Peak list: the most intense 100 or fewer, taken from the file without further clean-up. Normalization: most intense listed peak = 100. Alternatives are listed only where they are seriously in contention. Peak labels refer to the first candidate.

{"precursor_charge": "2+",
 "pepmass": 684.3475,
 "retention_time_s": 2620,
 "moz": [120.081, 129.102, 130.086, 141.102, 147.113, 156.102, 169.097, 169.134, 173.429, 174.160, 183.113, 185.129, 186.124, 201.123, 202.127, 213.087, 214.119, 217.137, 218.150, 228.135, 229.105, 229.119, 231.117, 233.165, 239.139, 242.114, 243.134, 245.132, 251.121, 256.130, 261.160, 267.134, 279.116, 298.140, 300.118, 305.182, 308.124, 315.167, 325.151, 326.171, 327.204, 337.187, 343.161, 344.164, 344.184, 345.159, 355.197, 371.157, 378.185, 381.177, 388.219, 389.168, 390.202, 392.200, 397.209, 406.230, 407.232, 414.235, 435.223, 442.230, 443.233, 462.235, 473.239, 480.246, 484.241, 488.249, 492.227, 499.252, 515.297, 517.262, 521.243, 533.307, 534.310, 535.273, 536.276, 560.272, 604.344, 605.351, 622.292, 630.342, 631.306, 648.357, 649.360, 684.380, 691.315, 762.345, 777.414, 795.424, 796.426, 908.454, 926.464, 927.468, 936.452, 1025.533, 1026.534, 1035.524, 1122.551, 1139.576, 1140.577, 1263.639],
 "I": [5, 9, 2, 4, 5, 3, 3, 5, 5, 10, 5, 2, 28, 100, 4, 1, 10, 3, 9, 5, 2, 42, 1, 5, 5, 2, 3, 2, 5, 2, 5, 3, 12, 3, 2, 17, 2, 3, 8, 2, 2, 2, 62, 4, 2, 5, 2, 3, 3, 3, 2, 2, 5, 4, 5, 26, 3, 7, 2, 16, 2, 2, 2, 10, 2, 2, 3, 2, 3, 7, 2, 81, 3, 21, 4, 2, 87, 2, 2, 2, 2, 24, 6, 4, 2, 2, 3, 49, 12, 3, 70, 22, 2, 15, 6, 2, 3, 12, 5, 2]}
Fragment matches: 147.113 -> y1, 218.150 -> y2, 305.182 -> y3, 406.230 -> y4, 535.273 -> y5, 648.357 -> y6, 795.424 -> y7, 926.464 -> y8, 1025.533 -> y9, 1139.576 -> y10, 229.119 -> b2, 343.161 -> b3, 442.230 -> b4, 129.102 -> y1-H2O, 130.086 -> y1-NH3, 388.219 -> y4-H2O, 517.262 -> y5-H2O, 630.342 -> y6-H2O, 777.414 -> y7-H2O, 908.454 -> y8-H2O, 1122.551 -> y10-NH3, 325.151 -> b3-H2O, 201.123 -> a2, 315.167 -> a3, 414.235 -> a4, 186.124 -> NV-CO internal, 214.119 -> NV internal, 228.135 -> LN internal, 231.117 -> VM internal, 233.165 -> FI-CO internal, 243.134 -> IE internal, 251.121 -> MF-CO internal, 261.160 -> FI internal, 279.116 -> MF internal, 326.171 -> IET-H2O internal, 327.204 -> LNV internal, 344.184 -> IET internal, 345.159 -> NVM internal, 378.185 -> VMF internal, 389.168 -> ETSA internal, 390.202 -> FIE internal, 392.200 -> MFI internal, 492.227 -> NVMF internal, 521.243 -> MFIE internal, 120.081 -> imm F, 202.127 -> a2 M+1, 344.164 -> b3 M+1, 407.232 -> y4 M+1, 443.233 -> b4 M+1, 536.276 -> y5 M+1, 649.360 -> y6 M+1, 796.426 -> y7 M+1, 927.468 -> y8 M+1, 1026.534 -> y9 M+1, 1140.577 -> y10 M+1
Ranked matches: {"DLNVMFIETSAK": "high, 99%"}
Molecular formula: C60H98N14O20S; Mass error: +0.1 ppm; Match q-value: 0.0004; Precursor neutral mass: 1366.680 Da; Order not fixed by the main ion series: D1-L2

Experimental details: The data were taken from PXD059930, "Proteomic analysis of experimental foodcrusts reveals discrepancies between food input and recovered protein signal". Salmon, beef fat and beetroot were mixed in 20% steps (21 mixtures), cooked repeatedly in ceramic vessels and the charred foodcrust was sampled after the 1st, 5th and 9th cooking and after 52 days of burial. Proteomics tested how well the recovered proteins reflect the food input. This deposit holds a few food reference runs and a foodcrust run. The proteins underwent trypsin digestion. Acquisition: HCD on Orbitrap Fusion.